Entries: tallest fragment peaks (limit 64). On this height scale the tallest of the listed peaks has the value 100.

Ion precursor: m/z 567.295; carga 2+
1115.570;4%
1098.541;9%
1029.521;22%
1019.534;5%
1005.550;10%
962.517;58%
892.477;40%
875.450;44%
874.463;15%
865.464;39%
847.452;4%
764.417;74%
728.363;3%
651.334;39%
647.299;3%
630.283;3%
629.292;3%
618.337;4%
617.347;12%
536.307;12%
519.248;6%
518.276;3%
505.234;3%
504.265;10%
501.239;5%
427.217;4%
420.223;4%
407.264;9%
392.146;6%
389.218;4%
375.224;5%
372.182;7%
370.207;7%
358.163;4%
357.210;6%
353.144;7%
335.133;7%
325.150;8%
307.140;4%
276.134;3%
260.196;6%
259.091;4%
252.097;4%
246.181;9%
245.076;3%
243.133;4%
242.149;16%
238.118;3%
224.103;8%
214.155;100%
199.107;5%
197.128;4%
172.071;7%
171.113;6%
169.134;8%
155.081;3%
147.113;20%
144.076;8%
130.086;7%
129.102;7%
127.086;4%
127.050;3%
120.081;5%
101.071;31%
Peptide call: NGPTLDEFLK (confidence 0.99)
Elemental formula: C51H80N12O17
Theoretical neutral mass: 1132.5764 Da
Matched intensity: 40%
Bonds covered: 9 of 9
Annotated peaks:
mz,ion
147.113,y1
260.196,y2
407.264,y3
536.307,y4
651.334,y5
764.417,y6
865.464,y7
962.517,y8
1019.534,y9
172.071,b2
129.102,y1-H2O
130.086,y1-NH3
847.452,y7-H2O
252.097,b3-NH3
353.144,b4-NH3
144.076,a2
392.146,internal DEF
427.217,internal PTLD
120.081,immonium F

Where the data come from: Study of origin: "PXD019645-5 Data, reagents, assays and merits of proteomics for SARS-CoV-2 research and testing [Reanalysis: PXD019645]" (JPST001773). Cell lysate digested and fractionated offline (about 48 fractions); fractions analysed by LC-MS/MS on an Orbitrap Fusion Lumos, processed with MaxQuant. The digestion used trypsin. Data were collected on Orbitrap Fusion Lumos.